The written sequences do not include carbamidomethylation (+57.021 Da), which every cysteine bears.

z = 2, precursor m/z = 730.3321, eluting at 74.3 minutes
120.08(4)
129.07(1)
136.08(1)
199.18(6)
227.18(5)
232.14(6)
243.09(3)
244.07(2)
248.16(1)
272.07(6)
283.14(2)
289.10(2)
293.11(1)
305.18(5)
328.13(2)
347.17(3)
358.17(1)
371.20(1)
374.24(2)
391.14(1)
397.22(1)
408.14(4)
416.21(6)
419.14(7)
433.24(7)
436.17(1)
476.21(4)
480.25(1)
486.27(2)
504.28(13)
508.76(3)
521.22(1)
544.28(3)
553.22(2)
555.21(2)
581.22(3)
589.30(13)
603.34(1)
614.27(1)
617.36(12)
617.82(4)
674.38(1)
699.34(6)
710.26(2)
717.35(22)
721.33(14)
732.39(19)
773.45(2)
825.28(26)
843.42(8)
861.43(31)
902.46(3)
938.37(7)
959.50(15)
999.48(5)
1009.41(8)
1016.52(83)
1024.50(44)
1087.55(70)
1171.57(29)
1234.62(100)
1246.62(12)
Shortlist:
#1 QCFYEDIAQGTK [very strong]
Modifications: only the fixed ones | Calculated monoisotopic mass: 1458.6449 Da | Error: +3.2 ppm | Intensity explained: 40% | Order not fixed by the main ion series: Q1-C2, T11-K12
Peak labels:
120.08(4) <F immonium>
129.07(1) <none>
136.08(1) <Y immonium>
199.18(6) <none>
227.18(5) <none>
232.14(6) <none>
243.09(3) <none>
244.07(2) <none>
248.16(1) <y2>
272.07(6) <b2-NH3>
283.14(2) <none>
289.10(2) <b2>
293.11(1) <none>
305.18(5) <y3>
328.13(2) <none>
347.17(3) <none>
358.17(1) <none>
371.20(1) <none>
374.24(2) <none>
391.14(1) <none>
397.22(1) <none>
408.14(4) <internal YED>
416.21(6) <y4-NH3>
419.14(7) <b3-NH3>
433.24(7) <y4>
436.17(1) <b3>
476.21(4) <none>
480.25(1) <none>
486.27(2) <y5-H2O>
504.28(13) <y5>
508.76(3) <none>
521.22(1) <internal YEDI>
544.28(3) <none>
553.22(2) <none>
555.21(2) <internal FYED>
581.22(3) <b4-H2O>
589.30(13) <none>
603.34(1) <none>
614.27(1) <none>
617.36(12) <y6>
617.82(4) <none>
674.38(1) <none>
699.34(6) <none>
710.26(2) <b5-H2O>
717.35(22) <none>
721.33(14) <precursor-H2O++>
732.39(19) <y7>
773.45(2) <none>
825.28(26) <b6-H2O>
843.42(8) <y8-H2O>
861.43(31) <y8>
902.46(3) <none>
938.37(7) <b7-H2O>
959.50(15) <none>
999.48(5) <none>
1009.41(8) <b8-H2O>
1016.52(83) <none>
1024.50(44) <y9>
1087.55(70) <none>
1171.57(29) <y10>
1234.62(100) <none>
1246.62(12) <none>

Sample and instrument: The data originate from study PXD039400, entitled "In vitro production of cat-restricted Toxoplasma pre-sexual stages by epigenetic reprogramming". Species in the dataset: Homo sapiens and Toxoplasma gondii RH. Sample details: strain: RH AP2XII-1 mAID / AP2XI-2 mAID; material: infected human foreskin fibroblast cells; genotype: AP2XII-1 and AP2XI-2 conditional double knockdown (auxin-inducible degron); treatment: indole-3-acetic acid (AP2 depletion); time: 48 h; medium: DMEM with 10% fetal bovine serum. Protein digestion was performed with trypsin. These spectra were measured on Q Exactive HF.